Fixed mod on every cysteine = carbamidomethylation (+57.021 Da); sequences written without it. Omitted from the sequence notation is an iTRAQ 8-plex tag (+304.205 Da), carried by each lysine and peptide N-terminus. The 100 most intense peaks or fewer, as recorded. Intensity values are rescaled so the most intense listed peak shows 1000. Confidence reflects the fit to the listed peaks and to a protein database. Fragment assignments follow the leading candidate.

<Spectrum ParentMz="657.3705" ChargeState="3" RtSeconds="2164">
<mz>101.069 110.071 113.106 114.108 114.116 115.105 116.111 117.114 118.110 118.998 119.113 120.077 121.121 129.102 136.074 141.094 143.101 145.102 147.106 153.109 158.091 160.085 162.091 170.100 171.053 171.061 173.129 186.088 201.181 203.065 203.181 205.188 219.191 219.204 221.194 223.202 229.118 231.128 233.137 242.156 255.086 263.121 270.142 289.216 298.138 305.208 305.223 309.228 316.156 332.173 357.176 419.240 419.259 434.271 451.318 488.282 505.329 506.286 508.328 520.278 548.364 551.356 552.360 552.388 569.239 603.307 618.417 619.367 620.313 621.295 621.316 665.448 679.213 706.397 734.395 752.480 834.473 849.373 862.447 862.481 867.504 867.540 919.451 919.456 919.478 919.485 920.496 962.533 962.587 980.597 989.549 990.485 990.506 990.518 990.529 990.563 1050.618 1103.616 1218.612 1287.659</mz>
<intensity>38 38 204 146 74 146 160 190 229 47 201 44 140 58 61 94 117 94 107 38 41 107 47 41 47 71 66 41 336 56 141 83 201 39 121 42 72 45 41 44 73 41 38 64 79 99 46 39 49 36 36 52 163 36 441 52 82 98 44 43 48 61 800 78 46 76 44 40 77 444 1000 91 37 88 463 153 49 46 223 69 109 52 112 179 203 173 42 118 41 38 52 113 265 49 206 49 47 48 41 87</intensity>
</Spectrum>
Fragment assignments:
113.11: reporter
114.11: reporter
114.12: reporter
115.11: reporter
116.11: reporter
117.11: reporter
118.11: reporter
119.11: reporter
121.12: reporter
158.09: int. QG-CO
186.09: int. QG
203.07: int. SD
229.12: int. DI
357.18: int. DIQ
419.26: b1
451.32: y1
488.28: b2-H2O
506.29: b2
552.36: y2
603.31: b3-H2O
621.32: b3
665.45: y3
734.40: b4
752.48: y4
862.45: b5
867.50: y5
919.48: b6
962.59: y6-H2O
980.60: y6
990.52: b7
1103.62: b8
1218.61: b9
1287.66: b10-H2O
Best hit: NSDIQGALDSITK
Match probability: 99%
Monoisotopic mass: 1969.0941 Da; Organism: Mus musculus; Precursor neutral mass: 1969.090 Da; Order taken from the database: none

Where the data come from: The sample is from Mus musculus. Peptides were generated by digestion with trypsin. The instrument used was TripleTOF 5600.